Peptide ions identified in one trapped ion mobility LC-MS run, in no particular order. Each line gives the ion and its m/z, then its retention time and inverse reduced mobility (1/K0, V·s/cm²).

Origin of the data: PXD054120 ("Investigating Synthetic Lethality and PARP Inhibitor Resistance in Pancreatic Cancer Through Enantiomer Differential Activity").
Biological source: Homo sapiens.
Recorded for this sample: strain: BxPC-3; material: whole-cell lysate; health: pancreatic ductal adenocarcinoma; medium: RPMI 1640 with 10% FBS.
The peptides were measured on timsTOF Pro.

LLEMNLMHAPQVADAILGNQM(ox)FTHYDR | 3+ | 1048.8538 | 49.5 min | 1.213